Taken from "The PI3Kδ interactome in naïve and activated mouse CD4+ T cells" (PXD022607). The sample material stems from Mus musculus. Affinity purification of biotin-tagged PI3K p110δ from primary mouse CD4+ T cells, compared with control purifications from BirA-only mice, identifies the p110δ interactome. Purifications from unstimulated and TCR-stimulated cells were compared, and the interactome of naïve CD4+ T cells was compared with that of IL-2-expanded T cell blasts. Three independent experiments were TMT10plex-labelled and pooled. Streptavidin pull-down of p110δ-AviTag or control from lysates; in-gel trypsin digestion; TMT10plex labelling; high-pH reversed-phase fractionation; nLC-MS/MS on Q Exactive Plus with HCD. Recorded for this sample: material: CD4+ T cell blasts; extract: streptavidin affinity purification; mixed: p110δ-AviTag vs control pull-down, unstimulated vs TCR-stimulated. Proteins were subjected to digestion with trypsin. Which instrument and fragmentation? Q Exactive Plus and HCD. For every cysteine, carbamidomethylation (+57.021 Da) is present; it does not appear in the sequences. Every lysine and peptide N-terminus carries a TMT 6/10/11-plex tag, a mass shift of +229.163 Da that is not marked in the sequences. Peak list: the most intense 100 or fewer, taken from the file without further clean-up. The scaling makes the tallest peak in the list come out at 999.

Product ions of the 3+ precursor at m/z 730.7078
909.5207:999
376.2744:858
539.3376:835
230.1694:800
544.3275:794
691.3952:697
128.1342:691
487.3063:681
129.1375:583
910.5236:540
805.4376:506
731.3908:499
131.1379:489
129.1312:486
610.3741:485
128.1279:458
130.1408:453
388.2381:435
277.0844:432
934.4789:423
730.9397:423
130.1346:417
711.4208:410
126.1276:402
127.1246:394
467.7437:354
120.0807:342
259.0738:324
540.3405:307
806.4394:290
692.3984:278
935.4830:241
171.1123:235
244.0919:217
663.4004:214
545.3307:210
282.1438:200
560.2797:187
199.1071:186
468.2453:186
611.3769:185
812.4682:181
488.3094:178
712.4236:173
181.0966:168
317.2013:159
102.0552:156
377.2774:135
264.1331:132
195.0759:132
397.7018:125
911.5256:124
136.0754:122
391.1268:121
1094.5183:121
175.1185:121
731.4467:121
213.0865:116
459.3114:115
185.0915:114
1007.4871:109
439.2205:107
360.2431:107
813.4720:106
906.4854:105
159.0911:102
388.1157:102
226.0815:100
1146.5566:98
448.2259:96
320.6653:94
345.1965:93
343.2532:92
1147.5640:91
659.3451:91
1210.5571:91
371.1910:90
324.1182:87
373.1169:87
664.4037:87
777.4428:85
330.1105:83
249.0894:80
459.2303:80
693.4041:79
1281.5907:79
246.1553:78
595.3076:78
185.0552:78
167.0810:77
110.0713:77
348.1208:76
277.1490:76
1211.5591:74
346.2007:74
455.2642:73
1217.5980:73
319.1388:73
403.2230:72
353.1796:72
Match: SAVGFNEM[+15.9949]EAPTTAYK, firm
Mods: oxidation on M8
Chemical formula: C91[13C]8H154N20[15N]2O31S
Theoretical neutral mass: 2189.1080 Da
Precursor mass error: -2.9 ppm
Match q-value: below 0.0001
Source protein: Hematopoietic lineage cell-specific protein (Hcls1, P49710)
Location: 208-223
Observed mass: 2189.102 Da
Residues the ladder does not order: M8-E9
Assignments: 102.0552 is immonium E, 120.0807 is immonium F, 126.1276 is tag reporter, 127.1246 is tag reporter, 128.1279 is tag reporter, 128.1342 is tag reporter, 129.1312 is tag reporter, 129.1375 is tag reporter, 130.1346 is tag reporter, 130.1408 is tag reporter, 131.1379 is tag reporter, 136.0754 is immonium Y, 171.1123 is int AV, 181.0966 is int PT-H2O, 199.1071 is int PT, 226.0815 is int NE-H2O, 230.1694 is cleaved tag, 244.0919 is int NE, 249.0894 is int EM[+15.9949]-CO, 259.0738 is int EM[+15.9949]-H2O, 277.0844 is int EM[+15.9949], 317.2013 is b1, 319.1388 is int GFN, 330.1105 is int M[+15.9949]EA-H2O, 348.1208 is int M[+15.9949]EA, 360.2431 is a2, 371.1910 is int APTT, 373.1169 is int NEM[+15.9949]-H2O, 376.2744 is y1, 377.2774 is y1 isotope, 388.2381 is b2, 391.1268 is int NEM[+15.9949], 455.2642 is y6 2+, 459.3114 is a3, 487.3063 is b3, 488.3094 is b3 isotope, 539.3376 is y2, 540.3405 is y2 isotope, 544.3275 is b4, 545.3307 is b4 isotope, 610.3741 is y3, 611.3769 is y3 isotope, 663.4004 is a5, 664.4037 is a5 isotope, 691.3952 is b5, 692.3984 is b5 isotope, 693.4041 is b5 2nd isotope, 711.4208 is y4, 712.4236 is y4 isotope, 777.4428 is a6, 805.4376 is b6, 806.4394 is b6 isotope, 812.4682 is y5, 813.4720 is y5 isotope, 906.4854 is a7, 909.5207 is y6, 910.5236 is y6 isotope, 911.5256 is y6 2nd isotope, 934.4789 is b7, 935.4830 is b7 isotope, 1146.5566 is b9-CH4SO, 1147.5640 is b9-CH4SO isotope, 1210.5571 is b9, 1211.5591 is b9 isotope, 1217.5980 is b10-CH4SO, 1281.5907 is b10